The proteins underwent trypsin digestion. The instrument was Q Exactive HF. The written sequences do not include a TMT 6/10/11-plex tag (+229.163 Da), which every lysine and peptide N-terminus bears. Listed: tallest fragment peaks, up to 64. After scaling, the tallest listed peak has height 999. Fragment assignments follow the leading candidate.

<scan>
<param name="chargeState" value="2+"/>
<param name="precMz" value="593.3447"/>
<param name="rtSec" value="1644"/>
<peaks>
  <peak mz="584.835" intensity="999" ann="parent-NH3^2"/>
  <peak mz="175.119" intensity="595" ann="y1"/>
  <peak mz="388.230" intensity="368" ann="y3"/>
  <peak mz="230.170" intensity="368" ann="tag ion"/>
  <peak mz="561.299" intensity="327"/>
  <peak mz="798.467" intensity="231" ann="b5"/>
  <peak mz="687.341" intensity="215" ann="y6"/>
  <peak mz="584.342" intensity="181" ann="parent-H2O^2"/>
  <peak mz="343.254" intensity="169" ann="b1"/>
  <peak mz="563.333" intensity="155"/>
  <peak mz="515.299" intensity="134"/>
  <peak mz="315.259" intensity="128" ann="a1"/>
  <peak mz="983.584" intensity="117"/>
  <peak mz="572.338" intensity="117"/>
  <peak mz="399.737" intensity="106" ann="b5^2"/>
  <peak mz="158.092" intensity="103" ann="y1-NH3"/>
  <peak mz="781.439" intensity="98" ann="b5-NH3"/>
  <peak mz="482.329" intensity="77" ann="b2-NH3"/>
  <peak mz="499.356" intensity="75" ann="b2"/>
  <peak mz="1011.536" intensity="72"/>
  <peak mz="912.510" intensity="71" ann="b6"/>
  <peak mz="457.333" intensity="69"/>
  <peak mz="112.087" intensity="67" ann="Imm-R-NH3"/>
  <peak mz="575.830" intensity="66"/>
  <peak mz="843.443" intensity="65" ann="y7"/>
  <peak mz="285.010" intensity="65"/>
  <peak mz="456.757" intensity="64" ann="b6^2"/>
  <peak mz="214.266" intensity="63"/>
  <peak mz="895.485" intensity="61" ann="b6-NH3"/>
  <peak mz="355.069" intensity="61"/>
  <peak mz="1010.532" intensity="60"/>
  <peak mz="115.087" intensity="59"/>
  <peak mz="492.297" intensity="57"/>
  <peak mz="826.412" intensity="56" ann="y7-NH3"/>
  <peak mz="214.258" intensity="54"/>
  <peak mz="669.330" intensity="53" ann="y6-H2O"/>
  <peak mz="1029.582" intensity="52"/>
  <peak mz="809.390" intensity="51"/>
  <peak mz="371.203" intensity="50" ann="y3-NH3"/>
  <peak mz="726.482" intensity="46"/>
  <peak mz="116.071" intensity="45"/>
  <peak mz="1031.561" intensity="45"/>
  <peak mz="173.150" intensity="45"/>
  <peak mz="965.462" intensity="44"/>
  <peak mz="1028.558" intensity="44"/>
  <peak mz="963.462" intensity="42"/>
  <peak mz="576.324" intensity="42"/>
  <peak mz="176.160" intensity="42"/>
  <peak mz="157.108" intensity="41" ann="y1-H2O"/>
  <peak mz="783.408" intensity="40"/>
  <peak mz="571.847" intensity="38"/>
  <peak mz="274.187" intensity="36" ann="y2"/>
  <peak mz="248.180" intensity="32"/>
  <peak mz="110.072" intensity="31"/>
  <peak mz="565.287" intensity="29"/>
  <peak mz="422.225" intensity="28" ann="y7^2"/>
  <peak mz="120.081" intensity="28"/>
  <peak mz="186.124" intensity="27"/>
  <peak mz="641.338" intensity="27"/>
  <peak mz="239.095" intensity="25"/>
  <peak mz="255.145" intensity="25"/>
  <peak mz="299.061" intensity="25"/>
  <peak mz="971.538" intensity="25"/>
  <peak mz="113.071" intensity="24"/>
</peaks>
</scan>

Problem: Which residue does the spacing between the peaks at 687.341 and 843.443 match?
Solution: gap=156.102; residue=arginine (R); residue mass=156.101

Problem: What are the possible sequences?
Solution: LRPSDNVR
Confidence: very strong, 99%

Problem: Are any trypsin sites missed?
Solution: None were missed.

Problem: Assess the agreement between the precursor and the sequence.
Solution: The calculated m/z comes out at 593.3487, for an error of -6.8 ppm.

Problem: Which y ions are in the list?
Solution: y1, y2, y3, y6 and y7.